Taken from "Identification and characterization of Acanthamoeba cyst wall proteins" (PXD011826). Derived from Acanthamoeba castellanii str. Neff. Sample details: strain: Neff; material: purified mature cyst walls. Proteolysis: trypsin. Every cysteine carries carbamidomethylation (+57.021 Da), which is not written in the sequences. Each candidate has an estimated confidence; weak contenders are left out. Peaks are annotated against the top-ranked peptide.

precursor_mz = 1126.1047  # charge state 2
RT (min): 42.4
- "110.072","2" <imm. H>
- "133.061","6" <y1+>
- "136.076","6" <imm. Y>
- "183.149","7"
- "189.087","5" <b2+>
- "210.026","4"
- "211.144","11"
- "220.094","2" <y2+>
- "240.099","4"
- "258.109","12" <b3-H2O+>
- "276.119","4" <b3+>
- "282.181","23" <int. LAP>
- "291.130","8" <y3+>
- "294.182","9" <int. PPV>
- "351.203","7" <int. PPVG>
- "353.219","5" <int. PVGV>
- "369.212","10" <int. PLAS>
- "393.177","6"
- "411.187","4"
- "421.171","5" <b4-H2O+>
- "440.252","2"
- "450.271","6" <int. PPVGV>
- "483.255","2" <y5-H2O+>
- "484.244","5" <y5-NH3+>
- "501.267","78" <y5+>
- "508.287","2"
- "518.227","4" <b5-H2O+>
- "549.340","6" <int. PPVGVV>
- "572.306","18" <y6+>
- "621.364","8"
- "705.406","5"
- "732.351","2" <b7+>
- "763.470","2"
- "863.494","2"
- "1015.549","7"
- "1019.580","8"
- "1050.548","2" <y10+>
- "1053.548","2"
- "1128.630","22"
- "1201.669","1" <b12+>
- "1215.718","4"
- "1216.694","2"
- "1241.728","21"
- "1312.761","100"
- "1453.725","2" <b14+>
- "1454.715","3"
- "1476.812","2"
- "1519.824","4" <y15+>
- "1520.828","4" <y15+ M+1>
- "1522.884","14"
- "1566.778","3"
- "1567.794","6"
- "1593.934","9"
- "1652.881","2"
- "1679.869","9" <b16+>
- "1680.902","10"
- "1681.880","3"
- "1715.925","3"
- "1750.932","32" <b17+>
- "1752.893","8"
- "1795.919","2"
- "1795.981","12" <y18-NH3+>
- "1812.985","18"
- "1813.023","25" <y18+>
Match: TSSYPPVGVVTLHDLLAPLASN - 99%
Modified residues: none
Molecular formula: C102H163N25O32
Measured neutral mass: 2250.195 Da
Order not fixed by the main ion series: T1-S2, P5-V7, G8-L12, H13-D14, P18-L19